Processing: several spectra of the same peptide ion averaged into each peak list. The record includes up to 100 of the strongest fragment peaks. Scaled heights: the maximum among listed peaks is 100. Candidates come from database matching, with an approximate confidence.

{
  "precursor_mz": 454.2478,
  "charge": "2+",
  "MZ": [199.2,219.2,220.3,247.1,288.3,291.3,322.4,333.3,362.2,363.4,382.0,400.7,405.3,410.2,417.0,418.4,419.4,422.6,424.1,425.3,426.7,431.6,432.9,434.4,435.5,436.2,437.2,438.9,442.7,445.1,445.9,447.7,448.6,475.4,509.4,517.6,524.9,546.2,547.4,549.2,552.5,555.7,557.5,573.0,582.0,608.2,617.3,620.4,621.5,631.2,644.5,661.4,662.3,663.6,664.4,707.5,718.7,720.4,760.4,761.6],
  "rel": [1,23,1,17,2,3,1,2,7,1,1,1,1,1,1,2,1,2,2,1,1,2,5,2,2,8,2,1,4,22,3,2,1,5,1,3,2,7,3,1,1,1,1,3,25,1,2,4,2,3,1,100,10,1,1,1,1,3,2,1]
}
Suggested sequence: FVDAIAGSK, near certain, 99%
Modifications: none; Elemental formula: C41H66N10O13; Theoretical neutral mass: 906.4811 Da; Backbone bonds with an ion: 4 of 8; Source protein: Myosin regulatory light chain 1 (rlc1, Q9UUG5)
Peaks accounted for:
mz,ion
291.3,y3
475.4,y5
661.4,y7
760.4,y8
247.1,b2
617.3,b6
219.2,a2
445.1,parent-H2O++
662.3,y7 M+1
761.6,y8 M+1

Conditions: Species: Schizosaccharomyces pombe. Spectra were acquired by CID fragmentation. Fragments were measured at unit resolution, so match them within 0.5 m/z.